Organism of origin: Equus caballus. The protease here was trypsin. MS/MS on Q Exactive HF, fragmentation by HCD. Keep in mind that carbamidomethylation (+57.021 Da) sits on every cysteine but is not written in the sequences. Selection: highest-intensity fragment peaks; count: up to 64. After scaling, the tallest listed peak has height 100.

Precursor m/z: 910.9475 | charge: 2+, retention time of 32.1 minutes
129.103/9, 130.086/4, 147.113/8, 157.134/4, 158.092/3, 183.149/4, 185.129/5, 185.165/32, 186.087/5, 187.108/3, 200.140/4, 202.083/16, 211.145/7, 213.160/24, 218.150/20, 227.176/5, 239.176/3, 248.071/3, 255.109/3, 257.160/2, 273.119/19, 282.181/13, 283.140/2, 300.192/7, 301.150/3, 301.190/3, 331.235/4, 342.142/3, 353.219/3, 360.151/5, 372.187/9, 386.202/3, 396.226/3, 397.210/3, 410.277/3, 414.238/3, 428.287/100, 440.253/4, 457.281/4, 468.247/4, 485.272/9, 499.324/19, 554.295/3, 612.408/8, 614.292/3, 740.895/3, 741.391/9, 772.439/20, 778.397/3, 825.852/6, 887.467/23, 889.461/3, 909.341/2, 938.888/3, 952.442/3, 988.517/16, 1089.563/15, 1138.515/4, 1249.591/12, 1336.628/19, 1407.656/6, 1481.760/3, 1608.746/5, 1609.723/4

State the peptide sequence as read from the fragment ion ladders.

The precursor at m/z 910.9475 with charge 2+ has a neutral mass of 1819.880 Da.

y ladder as read from the C-terminus, with water plus a proton (19.018) as the base:
y1 147.113: +128.095 = K
y2 218.150: +71.037 = A
y3 331.235: +113.085 = L/I
y4 428.287: +97.052 = P
y5 499.324: +71.037 = A
y6 612.408: +113.084 = L/I
y7 772.439: +160.031 = C(+57.02)
y8 887.467: +115.028 = a gap consistent with D
y9 988.517: +101.050 = T
y10 1089.563: +101.046 = T
y11 1249.591: +160.028 = C(+57.02)
y12 1336.628: +87.037 = S
y13 1407.656: +71.028 = A
y15 1608.746: +201.090 = tentatively N + S, order unknown
From the end of the y ladder to the whole peptide (MH+): 212.14 = tentatively L/I + V, order unknown

b ladder, read from the N-terminal end, beginning with a proton (1.007):
b2 213.160: +212.153 = tentatively L/I + V, order unknown
b3 300.192: +87.032 = S
b4 414.238: +114.046 = N
b5 485.272: +71.034 = A

The steps fix [212.153 Da]SNASCTT[115.028 Da]CLAPLAK, where a mass stands for residues that they leave open. Any L could be I.

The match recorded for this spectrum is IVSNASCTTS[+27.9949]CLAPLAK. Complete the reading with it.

212.153: IV, 212.152 by calculation
115.028: S[+27.9949], 115.027 by calculation
Total: 1819.881 Da calculated, 1819.880 Da from the precursor.

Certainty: 90%
Marked peaks: 147.113 = y1 +K, 218.150 = y2 +A, 331.235 = y3 +L, 428.287 = y4 +P, 499.324 = y5 +A, 612.408 = y6 +L, 772.439 = y7 +C, 887.467 = y8 +S[+27.9949], 988.517 = y9 +T, 1089.563 = y10 +T, 1249.591 = y11 +C, 1336.628 = y12 +S, 1407.656 = y13 +A, 1608.746 = y15 +SN, 213.160 = b2 +IV, 300.192 = b3 +S, 414.238 = b4 +N, 485.272 = b5 +A, 129.103 = y1-H2O, 130.086 = y1-NH3, 200.140 = y2-H2O, 410.277 = y4-H2O, 282.181 = b3-H2O, 396.226 = b4-H2O, 397.210 = b4-NH3, 468.247 = b5-NH3, 554.295 = b6-H2O, 185.165 = a2, 157.134 = internal-LA-CO, 158.092 = internal-NA-CO, 183.149 = internal-PL-CO, 185.129 = internal-LA, 186.087 = internal-NA, 187.108 = internal-VS, 202.083 = internal-SN, 211.145 = internal-PL, 248.071 = internal-SC, 255.109 = internal-SNA-H2O, 273.119 = internal-SNA, 283.140 = internal-VSN-H2O, 301.150 = internal-VSN, 353.219 = internal-APLA, 360.151 = internal-SNAS, 372.187 = internal-VSNA